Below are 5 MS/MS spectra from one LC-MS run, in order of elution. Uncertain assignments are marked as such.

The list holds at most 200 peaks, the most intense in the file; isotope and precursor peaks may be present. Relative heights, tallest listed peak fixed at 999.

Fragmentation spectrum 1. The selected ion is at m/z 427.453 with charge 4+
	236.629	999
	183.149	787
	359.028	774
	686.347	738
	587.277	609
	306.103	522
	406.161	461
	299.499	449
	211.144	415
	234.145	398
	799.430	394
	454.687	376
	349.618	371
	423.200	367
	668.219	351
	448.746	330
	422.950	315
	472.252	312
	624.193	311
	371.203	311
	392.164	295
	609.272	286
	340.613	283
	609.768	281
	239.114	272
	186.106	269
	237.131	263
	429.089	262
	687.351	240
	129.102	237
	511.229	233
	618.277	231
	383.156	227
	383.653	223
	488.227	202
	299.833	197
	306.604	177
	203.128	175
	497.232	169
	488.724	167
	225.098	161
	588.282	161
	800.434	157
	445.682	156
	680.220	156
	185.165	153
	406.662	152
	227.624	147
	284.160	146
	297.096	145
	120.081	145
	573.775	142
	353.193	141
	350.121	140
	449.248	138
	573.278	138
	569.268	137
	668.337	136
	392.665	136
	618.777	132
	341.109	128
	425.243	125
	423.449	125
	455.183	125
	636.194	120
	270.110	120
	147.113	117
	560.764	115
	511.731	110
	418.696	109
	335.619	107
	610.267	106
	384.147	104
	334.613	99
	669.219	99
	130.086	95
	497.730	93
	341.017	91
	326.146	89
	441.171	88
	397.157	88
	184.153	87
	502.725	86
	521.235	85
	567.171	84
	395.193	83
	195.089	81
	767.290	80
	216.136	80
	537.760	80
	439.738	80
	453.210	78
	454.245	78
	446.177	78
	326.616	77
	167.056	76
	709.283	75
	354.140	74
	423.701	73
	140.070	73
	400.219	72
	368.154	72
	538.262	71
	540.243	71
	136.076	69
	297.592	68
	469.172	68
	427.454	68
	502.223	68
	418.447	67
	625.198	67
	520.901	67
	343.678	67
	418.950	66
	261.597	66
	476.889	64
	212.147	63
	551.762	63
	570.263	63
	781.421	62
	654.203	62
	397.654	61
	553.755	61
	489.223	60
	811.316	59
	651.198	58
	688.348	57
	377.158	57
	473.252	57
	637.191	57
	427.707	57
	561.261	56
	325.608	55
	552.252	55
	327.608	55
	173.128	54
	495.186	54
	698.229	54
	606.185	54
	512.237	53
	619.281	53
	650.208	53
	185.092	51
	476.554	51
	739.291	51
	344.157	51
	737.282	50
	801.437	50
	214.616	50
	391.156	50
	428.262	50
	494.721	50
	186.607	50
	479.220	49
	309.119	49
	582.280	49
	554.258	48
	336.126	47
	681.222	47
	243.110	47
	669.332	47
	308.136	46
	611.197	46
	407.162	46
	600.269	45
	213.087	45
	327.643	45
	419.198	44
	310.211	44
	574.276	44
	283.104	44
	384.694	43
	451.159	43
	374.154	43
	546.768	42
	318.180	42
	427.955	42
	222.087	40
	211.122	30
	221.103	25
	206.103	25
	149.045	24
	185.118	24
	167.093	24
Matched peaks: 147.113 y1, 234.145 y2, 371.203 y3, 186.106 y3 2+, 472.252 y4, 236.629 y4 2+, 587.277 y5, 686.347 y6, 343.678 y6 2+, 799.430 y7, 400.219 y7 2+, 448.746 y8 2+, 299.499 y8 3+, 611.197 b5, 698.229 b6, 811.316 b7, 129.102 y1-H2O, 130.086 y1-NH3, 216.136 y2-H2O, 353.193 y3-H2O, 454.245 y4-H2O, 227.624 y4-H2O 2+, 569.268 y5-H2O, 668.337 y6-H2O, 781.421 y7-H2O, 439.738 y8-H2O 2+, 680.220 b6-H2O, 422.950 precursor-H2O 4+, 423.200 precursor-NH3 4+, 427.454 precursor 4+, 308.136 int. THS-H2O, 310.211 int. PLV, 326.146 int. THS, 354.140 int. DTH, 425.243 int. PLVD, 441.171 int. DTHS, 453.210 int. VDTH, 186.607 y3 2+ M+1, 237.131 y4 2+ M+1, 299.833 y8 3+ M+1, 423.449 precursor-NH3 4+ M+1, 423.701 precursor-NH3 4+ M+2, 427.707 precursor 4+ M+1, 427.955 precursor 4+ M+2, 449.248 y8 2+ M+1, 473.252 y4 M+1, 588.282 y5 M+1, 681.222 b6-H2O M+1, 687.351 y6 M+1, 688.348 y6 M+2, 800.434 y7 M+1, 801.437 y7 M+2
Proposed peptide: ETNLDSLPLVDTHSK with a calcium ion in place of two protons (+37.947 Da) (unlocalised)
Chance of being right: 0.90
Protein's organism: Homo sapiens

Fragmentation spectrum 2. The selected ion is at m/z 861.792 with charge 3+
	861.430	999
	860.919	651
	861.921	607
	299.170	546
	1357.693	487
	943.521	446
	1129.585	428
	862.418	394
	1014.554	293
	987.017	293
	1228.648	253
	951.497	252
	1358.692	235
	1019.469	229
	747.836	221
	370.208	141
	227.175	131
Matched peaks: 943.521 y8, 1014.554 y9, 1129.585 y10, 1228.648 y11, 1357.693 y12, 951.497 y18 2+, 987.017 y19 2+, 299.170 b3, 370.208 b4, 1358.692 y12 M+1
Proposed peptide: GLQAQIASSGLTVEVDAPK[+57.0215]SQDLAK
Chance of being right: 0.20
Also possible: GLQAQIASSGLTVEVDAPKSQD[+57.0215]LAK (prob. 0.15)
Too few site-determining ions to place the modification firmly.

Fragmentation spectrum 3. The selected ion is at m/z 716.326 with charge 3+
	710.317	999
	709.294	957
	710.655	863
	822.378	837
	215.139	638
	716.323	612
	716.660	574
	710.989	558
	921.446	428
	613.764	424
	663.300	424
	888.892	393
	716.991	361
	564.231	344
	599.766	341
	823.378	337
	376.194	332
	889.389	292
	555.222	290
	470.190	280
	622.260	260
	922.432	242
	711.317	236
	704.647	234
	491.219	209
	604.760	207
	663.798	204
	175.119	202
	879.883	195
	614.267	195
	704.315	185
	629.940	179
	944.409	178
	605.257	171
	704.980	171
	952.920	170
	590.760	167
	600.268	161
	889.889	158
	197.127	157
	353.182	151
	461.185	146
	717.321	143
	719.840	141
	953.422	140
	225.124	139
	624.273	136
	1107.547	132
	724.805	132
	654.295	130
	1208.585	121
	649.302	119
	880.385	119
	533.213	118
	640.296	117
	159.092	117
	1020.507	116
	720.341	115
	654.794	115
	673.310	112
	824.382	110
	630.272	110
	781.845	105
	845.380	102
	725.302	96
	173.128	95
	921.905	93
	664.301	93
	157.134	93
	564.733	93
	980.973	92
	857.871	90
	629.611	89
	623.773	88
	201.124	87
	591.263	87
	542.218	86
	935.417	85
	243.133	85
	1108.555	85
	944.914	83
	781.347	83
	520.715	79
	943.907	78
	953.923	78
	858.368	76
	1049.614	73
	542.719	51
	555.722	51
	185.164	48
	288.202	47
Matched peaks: 175.119 y1, 376.194 y3, 491.219 y4, 622.260 y5, 709.294 y6, 822.378 y7, 921.446 y8, 1020.507 y9, 1107.547 y10, 1208.585 y11, 724.805 y13 2+, 781.347 y14 2+, 845.380 y15 2+, 888.892 y16 2+, 952.920 y17 2+, 673.310 y18 3+, 243.133 b2, 879.883 y16-H2O 2+, 943.907 y17-H2O 2+, 944.409 y17-NH3 2+, 225.124 b2-H2O, 353.182 b3-H2O, 215.139 a2, 710.317 precursor-H2O 3+, 716.323 precursor 3+, 173.128 int. IS-CO, 201.124 int. IS, 710.655 precursor-H2O 3+ M+1, 710.989 precursor-H2O 3+ M+2, 711.317 precursor-H2O 3+ M+3, 716.660 precursor 3+ M+1, 716.991 precursor 3+ M+2, 717.321 precursor 3+ M+3, 725.302 y13 2+ M+1, 781.845 y14 2+ M+1, 823.378 y7 M+1, 824.382 y7 M+2, 880.385 y16-H2O 2+ M+1, 889.389 y16 2+ M+1, 889.889 y16 2+ M+2, 944.914 y17-NH3 2+ M+1, 953.422 y17 2+ M+1, 953.923 y17 2+ M+2, 1108.555 y10 M+1
Proposed peptide: ELQSQISDTSVVLSMDNSR plus a potassium ion in place of a proton (+37.956 Da), site not determined
Chance of being right: 0.90

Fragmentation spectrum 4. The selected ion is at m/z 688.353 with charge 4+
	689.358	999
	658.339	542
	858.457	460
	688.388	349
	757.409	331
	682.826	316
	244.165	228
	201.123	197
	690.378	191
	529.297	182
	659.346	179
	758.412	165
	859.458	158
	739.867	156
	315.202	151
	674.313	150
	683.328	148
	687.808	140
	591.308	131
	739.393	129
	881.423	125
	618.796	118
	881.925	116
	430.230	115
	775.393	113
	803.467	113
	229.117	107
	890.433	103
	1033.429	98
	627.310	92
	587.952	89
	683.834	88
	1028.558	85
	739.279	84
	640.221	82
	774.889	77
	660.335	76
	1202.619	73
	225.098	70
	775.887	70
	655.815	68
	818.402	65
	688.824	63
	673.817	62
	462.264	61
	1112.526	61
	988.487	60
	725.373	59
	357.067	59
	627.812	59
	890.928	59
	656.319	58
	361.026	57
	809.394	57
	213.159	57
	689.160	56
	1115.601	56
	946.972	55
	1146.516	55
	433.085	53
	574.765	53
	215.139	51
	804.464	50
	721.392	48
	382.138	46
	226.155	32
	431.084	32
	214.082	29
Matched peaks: 244.165 y2, 315.202 y3, 430.230 y4, 529.297 y5, 658.339 y6, 757.409 y7, 858.457 y8, 1028.558 y10, 1115.601 y11, 1202.619 y12, 382.138 b3, 640.221 b5, 618.796 b11 2+, 682.826 b12 2+, 774.889 b14 2+, 818.402 b15 2+, 890.433 b17 2+, 946.972 b18 2+, 226.155 y2-H2O, 739.393 y7-H2O, 574.765 b10-NH3 2+, 673.817 b12-H2O 2+, 674.313 b12-NH3 2+, 809.394 b15-H2O 2+, 881.423 b17-H2O 2+, 988.487 b19-H2O 2+, 225.098 a2, 201.123 int. TV, 215.139 int. LT, 229.117 int. EV, 659.346 y6 M+1, 683.328 b12 2+ M+1, 683.834 b12 2+ M+2, 758.412 y7 M+1, 775.393 b14 2+ M+1, 859.458 y8 M+1, 881.925 b17-H2O 2+ M+1, 890.928 b17 2+ M+1
Proposed peptide: N[+0.9840]HEEEVKGLQAQIASSGLTVEVDAPK
Chance of being right: 0.95
Calculated monoisotopic mass: 2749.3770 Da
Bond coverage: 15 of 25
Protein's organism: Homo sapiens

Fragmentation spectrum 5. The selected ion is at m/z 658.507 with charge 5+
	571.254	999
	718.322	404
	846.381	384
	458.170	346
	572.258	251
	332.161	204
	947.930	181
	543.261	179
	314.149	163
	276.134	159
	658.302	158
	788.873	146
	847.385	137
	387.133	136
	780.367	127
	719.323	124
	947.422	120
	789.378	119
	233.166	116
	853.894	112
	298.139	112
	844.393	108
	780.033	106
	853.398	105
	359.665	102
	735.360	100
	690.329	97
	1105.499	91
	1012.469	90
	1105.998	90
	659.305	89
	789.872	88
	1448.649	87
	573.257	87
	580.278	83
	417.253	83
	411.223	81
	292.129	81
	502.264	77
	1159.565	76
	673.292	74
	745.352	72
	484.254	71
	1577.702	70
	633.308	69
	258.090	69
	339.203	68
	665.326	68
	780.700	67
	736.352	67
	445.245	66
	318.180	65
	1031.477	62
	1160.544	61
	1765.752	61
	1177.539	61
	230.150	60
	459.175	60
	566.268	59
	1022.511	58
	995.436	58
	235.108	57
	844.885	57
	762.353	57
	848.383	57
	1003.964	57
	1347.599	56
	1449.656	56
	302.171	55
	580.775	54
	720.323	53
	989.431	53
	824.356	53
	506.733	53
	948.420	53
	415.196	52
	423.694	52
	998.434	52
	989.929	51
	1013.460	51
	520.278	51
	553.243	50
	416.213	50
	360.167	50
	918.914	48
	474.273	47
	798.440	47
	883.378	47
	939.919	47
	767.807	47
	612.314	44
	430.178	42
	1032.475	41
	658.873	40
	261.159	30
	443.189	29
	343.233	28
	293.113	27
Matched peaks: 258.090 b2, 387.133 b3, 458.170 b4, 571.254 b5, 718.322 b6, 846.381 b7, 553.243 b5-H2O, 1765.752 b15-H2O, 430.178 a4, 543.261 a5, 690.329 a6, 298.139 int. PEA, 318.180 int. FLG, 411.223 int. PEAL, 459.175 b4 M+1, 572.258 b5 M+1, 573.257 b5 M+2, 719.323 b6 M+1, 720.323 b6 M+2, 847.385 b7 M+1, 848.383 b7 M+2
Proposed peptide: C[+57.0215]PEALFQPC[+57.0215]FLGM[+15.9949]ESC[+57.0215]GIHKTTFN[+0.9840]SIVK
Chance of being right: 0.50
Also possible: C[+57.0215]PEALFQPC[+57.0215]FLGM[+15.9949]ESC[+57.0215]GIHKTTFNSIVK with an M+1 precursor (prob. 0.05)
Either deamidation, or the instrument picked a heavier isotope.

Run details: This one is from Homo sapiens. The sample: strain: MiaPaCa-2; material: cell lysate immunoprecipitate; genotype: Flag-NUPR1 overexpression; treatment: control (complete DMEM); time: 24 h; extract: anti-Flag immunoprecipitation. Digestion protease: trypsin. Which instrument and fragmentation? Q Exactive Plus and HCD.